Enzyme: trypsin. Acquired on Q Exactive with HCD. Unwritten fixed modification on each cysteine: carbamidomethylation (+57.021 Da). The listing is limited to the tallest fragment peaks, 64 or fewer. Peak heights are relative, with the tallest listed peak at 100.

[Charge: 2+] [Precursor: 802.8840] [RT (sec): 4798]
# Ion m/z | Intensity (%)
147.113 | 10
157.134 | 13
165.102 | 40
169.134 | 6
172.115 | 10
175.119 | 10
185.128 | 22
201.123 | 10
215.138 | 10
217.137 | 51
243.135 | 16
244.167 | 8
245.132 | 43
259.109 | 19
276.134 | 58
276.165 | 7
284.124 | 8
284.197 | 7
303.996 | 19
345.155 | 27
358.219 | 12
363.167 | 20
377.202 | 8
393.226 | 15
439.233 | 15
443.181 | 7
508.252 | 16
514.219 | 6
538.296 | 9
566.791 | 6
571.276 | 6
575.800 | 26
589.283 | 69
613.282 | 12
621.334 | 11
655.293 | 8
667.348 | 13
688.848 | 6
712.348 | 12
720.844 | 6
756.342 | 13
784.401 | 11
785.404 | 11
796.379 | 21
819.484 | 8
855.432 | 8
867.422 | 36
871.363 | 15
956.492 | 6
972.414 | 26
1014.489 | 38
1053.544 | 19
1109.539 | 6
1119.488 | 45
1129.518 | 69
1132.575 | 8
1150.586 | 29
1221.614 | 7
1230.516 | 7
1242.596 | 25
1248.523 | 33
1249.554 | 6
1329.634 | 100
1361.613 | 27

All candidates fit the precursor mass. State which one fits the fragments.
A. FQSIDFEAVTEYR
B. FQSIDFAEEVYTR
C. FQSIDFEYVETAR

Select B (FQSIDFAEEVYTR).

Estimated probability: 99%
What each peak is:
y1	175.12
y2	276.17
y3	439.23
y4	538.30
y5	667.35
y6	796.38
y7	867.42
y8	1014.49
y9	1129.52
y10	1242.60
y11	1329.63
b2	276.13
b3	363.17
y10-NH3^2	613.28
y12-NH3^2	720.84
b2-NH3	259.11
b3-H2O	345.16
Further peaks fit a co-eluting peptide: MLLEFTDTSYEEK, charge 2, m/z 803.37; its peaks: y1 147.11, b2 245.13, b3 358.22, y5 655.29, y6 756.34, y7 871.36, y8 972.41, y9 1119.49, y10 1248.52, y11 1361.61